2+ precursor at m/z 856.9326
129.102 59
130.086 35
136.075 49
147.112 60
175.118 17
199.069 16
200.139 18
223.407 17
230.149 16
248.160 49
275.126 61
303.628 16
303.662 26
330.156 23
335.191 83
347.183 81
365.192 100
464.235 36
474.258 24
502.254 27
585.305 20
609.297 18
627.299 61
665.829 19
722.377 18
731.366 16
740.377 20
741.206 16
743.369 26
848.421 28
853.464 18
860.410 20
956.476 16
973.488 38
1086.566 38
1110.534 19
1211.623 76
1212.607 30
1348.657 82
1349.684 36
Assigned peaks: y1-H2O at 129.102, y1-NH3 at 130.086, immonium Y at 136.075, y1 at 147.112, a2 at 200.139, y2-H2O at 230.149, y2 at 248.160, HH internal at 275.126, y3 at 335.191, b3-H2O at 347.183, b3 at 365.192, y4 at 464.235, a4 at 474.258, b4 at 502.254, y5-H2O at 609.297, y5 at 627.299, y11-H2O 2+ at 665.829, y6-H2O at 722.377, b6 at 731.366, y6 at 740.377, y12 2+ at 743.369, precursor-NH3 2+ at 848.421, y7 at 853.464, b7 at 860.410, b8 at 973.488, b9 at 1086.566, y10 at 1211.623, y11 at 1348.657
Proposed sequence: NLHHTQELLYESTK
ID confidence: high
Calculated mass: 1711.8529 Da
Error: -1.3 ppm
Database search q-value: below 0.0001
Organism: Homo sapiens
Precursor neutral mass: 1711.851 Da

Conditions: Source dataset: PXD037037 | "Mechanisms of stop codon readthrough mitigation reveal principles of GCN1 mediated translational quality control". Organisms in this study: Caenorhabditis elegans and Homo sapiens. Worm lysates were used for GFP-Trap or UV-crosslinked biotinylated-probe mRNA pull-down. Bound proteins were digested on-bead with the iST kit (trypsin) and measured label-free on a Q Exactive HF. Digestion was done with trypsin. Data were collected with HCD fragmentation on Q Exactive HF.